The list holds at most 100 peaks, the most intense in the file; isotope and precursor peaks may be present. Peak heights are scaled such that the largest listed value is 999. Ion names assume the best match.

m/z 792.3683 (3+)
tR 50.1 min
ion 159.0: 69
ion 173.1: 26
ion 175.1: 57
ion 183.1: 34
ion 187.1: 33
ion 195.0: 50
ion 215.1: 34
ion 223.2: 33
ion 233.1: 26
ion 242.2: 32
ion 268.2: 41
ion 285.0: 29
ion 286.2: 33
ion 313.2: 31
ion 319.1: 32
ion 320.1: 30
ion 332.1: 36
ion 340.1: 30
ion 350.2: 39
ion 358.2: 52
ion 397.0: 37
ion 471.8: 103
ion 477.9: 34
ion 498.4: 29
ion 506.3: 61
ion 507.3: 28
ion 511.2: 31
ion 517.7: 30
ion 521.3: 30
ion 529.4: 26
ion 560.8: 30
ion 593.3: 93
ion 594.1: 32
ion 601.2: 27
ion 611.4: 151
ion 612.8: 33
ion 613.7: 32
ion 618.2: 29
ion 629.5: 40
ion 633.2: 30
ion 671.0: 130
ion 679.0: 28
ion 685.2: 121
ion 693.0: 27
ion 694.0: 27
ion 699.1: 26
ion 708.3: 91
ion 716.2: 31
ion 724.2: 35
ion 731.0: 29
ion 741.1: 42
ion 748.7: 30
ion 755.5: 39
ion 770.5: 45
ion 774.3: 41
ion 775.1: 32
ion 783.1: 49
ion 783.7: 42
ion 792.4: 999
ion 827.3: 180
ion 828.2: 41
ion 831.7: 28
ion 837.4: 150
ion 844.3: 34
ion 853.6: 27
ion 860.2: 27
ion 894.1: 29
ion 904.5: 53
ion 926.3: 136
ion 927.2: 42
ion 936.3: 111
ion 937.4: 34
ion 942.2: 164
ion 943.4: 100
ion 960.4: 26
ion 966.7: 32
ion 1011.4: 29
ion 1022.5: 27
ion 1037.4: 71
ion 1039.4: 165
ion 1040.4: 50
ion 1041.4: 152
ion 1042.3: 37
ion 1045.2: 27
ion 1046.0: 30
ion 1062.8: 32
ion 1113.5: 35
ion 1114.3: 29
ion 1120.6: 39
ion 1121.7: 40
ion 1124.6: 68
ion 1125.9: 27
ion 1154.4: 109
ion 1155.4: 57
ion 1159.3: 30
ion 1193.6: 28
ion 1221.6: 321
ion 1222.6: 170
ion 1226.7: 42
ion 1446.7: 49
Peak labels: 175.1: y1; 506.3: y4; 593.3: y5; 708.3: y6; 837.4: y7; 936.3: y8; 1037.4: y9; 1124.6: y10; 1221.6: y11; 611.4: y11++; 827.3: b7; 942.2: b8; 471.8: b8++; 1041.4: b9; 521.3: b9++; 1154.4: b10; 195.0: b2-H2O; 926.3: b17-H2O++; 594.1: y5 isotope; 828.2: b7 isotope; 943.4: b8 isotope; 1042.3: b9 isotope; 1155.4: b10 isotope; 1222.6: y11 isotope
Likeliest peptide: DPRDEDVDVLPSTVEDSPFSR
Probability correct: 0.99
Runners-up: -
Molecular formula: C100H155N27O40
Calculated mass: 2374.0925 Da
Mass error: -4.0 ppm
Bonds covered: 12 of 20
Taxon: Homo sapiens
Stretches of unproven order: D1-V7, P18-S20

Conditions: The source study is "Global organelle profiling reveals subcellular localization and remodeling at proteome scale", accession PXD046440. Species in the dataset: Homo sapiens and Human coronavirus OC43. Experimental condition: strain: HEK293; material: cells. Proteins were cut into peptides with trypsin. Fragmentation: HCD; instrument: Orbitrap Fusion Lumos. Fragments were measured at unit resolution, so match them within 0.5 m/z.